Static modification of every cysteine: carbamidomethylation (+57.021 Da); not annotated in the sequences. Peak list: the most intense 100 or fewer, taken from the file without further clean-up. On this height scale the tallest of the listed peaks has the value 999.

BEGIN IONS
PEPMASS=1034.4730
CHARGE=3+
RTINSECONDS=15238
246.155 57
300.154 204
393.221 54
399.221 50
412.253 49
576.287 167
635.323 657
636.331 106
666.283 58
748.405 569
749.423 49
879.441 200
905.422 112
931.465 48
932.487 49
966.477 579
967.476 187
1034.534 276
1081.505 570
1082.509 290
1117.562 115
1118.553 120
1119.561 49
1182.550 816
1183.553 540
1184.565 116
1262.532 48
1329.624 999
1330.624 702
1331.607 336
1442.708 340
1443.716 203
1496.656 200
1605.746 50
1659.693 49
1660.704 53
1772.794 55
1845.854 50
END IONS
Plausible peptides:
1) KDGSTSSLEGN(deam)GGASFYLFTDSMINQFAR | fair
Peak assignments: 246.155 is y2 | 393.221 is y3 | 635.323 is y5 | 748.405 is y6 | 879.441 is y7 | 966.477 is y8 | 1081.505 is y9 | 1182.550 is y10 | 1329.624 is y11 | 1442.708 is y12 | 1605.746 is y13 | 905.422 is b9 | 1262.532 is b14 | 1496.656 is b16 | 1659.693 is b17 | 1772.794 is b18 | 666.283 is b15-H2O^2 | 300.154 is internal-LEG | 636.331 is y5 13C | 967.476 is y8 13C | 1082.509 is y9 13C | 1183.553 is y10 13C | 1184.565 is y10 13C2 | 1330.624 is y11 13C | 1443.716 is y12 13C | 1660.704 is b17 13C

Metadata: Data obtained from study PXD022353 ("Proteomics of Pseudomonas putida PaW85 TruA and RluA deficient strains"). The sample derives from Pseudomonas putida KT2440. Recorded for this sample: strain: PaW85 (KT2440 isogenic); material: whole cells; genotype: rluA deletion; medium: M9 glucose + casamino acids; time: mid-log phase. Proteins were subjected to digestion with trypsin. The mass spectrometer used for acquisition was LTQ Orbitrap XL.